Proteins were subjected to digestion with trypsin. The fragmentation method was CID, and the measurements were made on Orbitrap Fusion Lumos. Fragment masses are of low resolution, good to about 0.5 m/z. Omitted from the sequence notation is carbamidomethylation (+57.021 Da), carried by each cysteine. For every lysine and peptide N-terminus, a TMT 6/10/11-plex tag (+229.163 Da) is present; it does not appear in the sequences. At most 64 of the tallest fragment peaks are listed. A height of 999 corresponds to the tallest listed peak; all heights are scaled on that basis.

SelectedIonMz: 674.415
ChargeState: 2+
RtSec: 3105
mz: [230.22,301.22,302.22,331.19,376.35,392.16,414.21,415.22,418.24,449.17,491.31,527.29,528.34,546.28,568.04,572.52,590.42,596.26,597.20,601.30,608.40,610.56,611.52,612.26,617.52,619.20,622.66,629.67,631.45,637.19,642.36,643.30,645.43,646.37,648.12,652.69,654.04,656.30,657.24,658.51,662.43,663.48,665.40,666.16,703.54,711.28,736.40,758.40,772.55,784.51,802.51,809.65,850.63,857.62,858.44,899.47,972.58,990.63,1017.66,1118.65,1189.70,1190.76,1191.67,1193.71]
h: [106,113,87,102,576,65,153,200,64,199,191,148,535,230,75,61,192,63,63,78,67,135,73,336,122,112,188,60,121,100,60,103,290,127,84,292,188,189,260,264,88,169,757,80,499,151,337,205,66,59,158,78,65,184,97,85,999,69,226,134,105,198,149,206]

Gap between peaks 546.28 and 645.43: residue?
A residue mass of 99.07, that of valine (V), matches the observed gap of 99.15.

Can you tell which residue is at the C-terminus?
Lysine, symbol K.

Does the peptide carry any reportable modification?
Negative.

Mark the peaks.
{"y1 +K": 376.35, "y2 +D": 491.31, "y3 +V": 590.42, "y4 +L": 703.54, "y5 +V": 802.51, "y7 +SQ": 1017.66, "b1 +T": 331.19, "b2 +S": 418.24, "b3 +Q": 546.28, "b4 +V": 645.43, "b5 +L": 758.40, "b6 +V": 857.62, "b7 +D": 972.58, "y3-H2O": 572.52, "y5-H2O": 784.51, "b3-H2O": 528.34, "precursor-H2O^2": 665.40, "b4+i": 646.37, "b6+i": 858.44}

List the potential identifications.
TSQVLVDK
Reliability: confident, 99%